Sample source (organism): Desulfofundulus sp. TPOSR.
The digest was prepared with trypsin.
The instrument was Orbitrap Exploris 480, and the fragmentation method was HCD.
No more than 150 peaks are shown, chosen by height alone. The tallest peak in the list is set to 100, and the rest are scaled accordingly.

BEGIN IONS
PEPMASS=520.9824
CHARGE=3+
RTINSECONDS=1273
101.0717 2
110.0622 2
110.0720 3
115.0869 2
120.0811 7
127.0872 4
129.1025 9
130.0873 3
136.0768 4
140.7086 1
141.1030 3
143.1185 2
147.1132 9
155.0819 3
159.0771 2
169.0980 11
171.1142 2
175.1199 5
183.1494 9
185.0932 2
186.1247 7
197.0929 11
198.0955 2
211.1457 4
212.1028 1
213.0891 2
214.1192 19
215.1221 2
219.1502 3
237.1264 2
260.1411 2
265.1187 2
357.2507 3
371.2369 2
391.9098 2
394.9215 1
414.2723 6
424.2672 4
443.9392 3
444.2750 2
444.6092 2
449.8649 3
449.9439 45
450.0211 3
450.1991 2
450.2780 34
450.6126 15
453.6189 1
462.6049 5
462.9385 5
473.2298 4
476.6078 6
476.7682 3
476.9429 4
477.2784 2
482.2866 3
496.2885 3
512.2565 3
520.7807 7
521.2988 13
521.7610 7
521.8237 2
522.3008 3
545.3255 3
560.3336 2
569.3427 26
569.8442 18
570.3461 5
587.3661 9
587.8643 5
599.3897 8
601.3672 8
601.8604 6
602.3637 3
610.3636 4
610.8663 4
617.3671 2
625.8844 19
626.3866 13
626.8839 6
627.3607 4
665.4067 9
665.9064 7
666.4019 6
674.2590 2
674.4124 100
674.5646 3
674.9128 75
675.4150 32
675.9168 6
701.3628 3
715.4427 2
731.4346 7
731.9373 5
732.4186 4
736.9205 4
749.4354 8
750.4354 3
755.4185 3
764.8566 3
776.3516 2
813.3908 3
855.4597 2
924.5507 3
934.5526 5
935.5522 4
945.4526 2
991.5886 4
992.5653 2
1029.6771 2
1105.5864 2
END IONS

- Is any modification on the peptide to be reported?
  No reportable modification.

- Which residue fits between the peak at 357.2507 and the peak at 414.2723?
  With a residue mass of 57.0215, glycine (G) matches the gap of 57.0216.

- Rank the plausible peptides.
  VNPLGRPLDGKGPIK (confident, 99%)

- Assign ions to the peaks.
  y13^2+	674.4124
y13^2+ M+1	674.9128
y13^3+	449.9439
y13^3+ M+1	450.2780
y13^2+ M+2	675.4150
y11^2+	569.3427
b2	214.1192
y12^2+	625.8844
y11^2+ M+1	569.8442
y13^3+ M+2	450.6126
y12^2+ M+1	626.3866
b2-17	197.0929
y13-18^2+	665.4067
y1	147.1132
internal PL-28	183.1494
y1-18	129.1025
y6	599.3897
y13-18^2+ M+1	665.9064
y14^2+	731.4346
a2	186.1247
y4	414.2723
y13-18^2+ M+2	666.4019
y12^2+ M+2	626.8839
y13^2+ M+3	675.9168
y11^2+ M+2	570.3461
y14^2+ M+1	731.9373
internal GP-28	127.0872
internal PL	211.1457
internal PLGR	424.2672
y9	924.5507
y1-17	130.0873
internal GP	155.0819
y3	357.2507
y12-17^2+	617.3671
b2 M+1	215.1221
internal LG-28	143.1185
y11-18^2+	560.3336
b2-17 M+1	198.0955
internal LG	171.1142
internal NP	212.1028